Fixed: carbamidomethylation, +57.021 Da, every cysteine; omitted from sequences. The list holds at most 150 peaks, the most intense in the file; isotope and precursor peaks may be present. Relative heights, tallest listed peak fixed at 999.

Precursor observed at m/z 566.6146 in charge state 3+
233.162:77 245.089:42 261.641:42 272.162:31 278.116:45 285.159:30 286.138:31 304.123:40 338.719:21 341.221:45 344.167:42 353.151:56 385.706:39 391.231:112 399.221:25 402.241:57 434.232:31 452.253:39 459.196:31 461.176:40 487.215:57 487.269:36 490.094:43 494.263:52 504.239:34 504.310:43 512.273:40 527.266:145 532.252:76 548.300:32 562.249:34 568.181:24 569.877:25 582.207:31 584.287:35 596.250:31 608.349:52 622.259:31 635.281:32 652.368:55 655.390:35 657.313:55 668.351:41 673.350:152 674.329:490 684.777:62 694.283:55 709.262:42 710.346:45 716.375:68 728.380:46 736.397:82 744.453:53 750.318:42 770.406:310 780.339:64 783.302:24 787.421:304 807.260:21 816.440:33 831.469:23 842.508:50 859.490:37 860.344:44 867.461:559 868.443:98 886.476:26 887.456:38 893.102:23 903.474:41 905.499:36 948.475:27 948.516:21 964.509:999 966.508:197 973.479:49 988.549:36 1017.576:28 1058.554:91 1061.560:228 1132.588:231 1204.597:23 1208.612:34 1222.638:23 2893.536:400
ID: QAYNYASLLFQHSR
Est. probability: 0.90
Other contenders: none close
Mods: none; Chemical formula: C77H112N22O22; Monoisotopic mass: 1696.8322 Da; Neutral mass: 1696.822 Da
Explained peaks: 674.329: y5 | 770.406: y6-NH3 | 787.421: y6 | 527.266: y4 | 1058.554: y9 | 780.339: b7-H2O | 657.313: y5-NH3 | 694.283: b6-NH3 | 494.263: y8 2+ | 710.346: b12-NH3 2+ | 668.351: y11 2+ | 385.706: y6-NH3 2+ | 459.196: b4-H2O | 622.259: b5-H2O | 1204.597: y10-NH3

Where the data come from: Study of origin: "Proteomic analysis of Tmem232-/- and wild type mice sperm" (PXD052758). Biological source: Mus musculus. Sample conditions: material: sperm from caudal epididymis; time: 8 weeks old; multiplexed genotypes: Tmem232 knockout and wild type. Enzyme used for proteolysis: trypsin. Instrument | timsTOF Pro. Fragment peaks have been charge-reduced to 1+ wherever their charge could be determined.